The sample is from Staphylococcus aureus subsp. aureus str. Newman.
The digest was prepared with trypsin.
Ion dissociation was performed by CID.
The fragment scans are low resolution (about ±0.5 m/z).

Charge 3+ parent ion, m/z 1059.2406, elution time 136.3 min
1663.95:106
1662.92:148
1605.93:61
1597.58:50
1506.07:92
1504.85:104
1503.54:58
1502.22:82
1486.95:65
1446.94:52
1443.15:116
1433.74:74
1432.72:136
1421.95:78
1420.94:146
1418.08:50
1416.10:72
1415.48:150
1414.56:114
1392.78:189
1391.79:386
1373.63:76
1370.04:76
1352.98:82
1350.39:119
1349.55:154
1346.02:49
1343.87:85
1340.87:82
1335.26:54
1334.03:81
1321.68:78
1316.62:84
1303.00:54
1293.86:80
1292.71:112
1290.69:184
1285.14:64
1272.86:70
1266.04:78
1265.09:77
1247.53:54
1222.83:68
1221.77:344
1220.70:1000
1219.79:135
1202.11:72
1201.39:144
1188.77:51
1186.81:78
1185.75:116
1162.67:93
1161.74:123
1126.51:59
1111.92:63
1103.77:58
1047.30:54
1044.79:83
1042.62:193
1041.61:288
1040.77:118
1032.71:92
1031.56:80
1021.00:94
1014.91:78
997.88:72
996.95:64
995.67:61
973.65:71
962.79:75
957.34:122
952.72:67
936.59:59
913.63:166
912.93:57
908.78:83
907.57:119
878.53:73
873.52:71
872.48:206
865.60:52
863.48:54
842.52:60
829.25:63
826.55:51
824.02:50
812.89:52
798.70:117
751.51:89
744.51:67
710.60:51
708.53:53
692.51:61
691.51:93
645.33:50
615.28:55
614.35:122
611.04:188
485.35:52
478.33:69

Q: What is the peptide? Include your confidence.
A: QYWLSQFK[+8.0142]DEVPILSLPTDYVR[+10.0083]PNIK[+8.0142], 0.99

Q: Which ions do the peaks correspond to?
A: y(10) = 1220.70, y(10) isotope = 1221.77, y(15) 2+ = 872.48, y(10) 2+ = 611.04, b(22) 2+ or y(23) 2+ = 1349.55, y(12) = 1420.94, b(11) = 1432.72, y(7) = 907.57, y(20) 2+ = 1185.75, y(24) 2+ = 1443.15, b(11)-H2O = 1414.56, b(10)-NH3 or y(11)-NH3 = 1316.62, y(11) = 1334.03, y(12) isotope = 1421.95, b(11) isotope = 1433.74, b(14) 2+ = 878.53, b(3) = 478.33, y(6) = 744.51, y(14) 2+ = 824.02, y(5) = 645.33

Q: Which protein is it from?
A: Putative long chain fatty acid-CoA ligase VraA (NWMN_0123, A0A0H3K687), residues 1167 to 1192.

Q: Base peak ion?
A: That peak, m/z 1220.70, is y(10): the last 10 residues (PTDYVRPNIK), charge 1+.

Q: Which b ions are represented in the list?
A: b3, b11 and b14.

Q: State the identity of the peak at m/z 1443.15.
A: The peak at m/z 1443.15 comes from y(24) 2+, that is, the last 24 residues (WLSQFKDEVPILSLPTDYVRPNIK), charge 2+.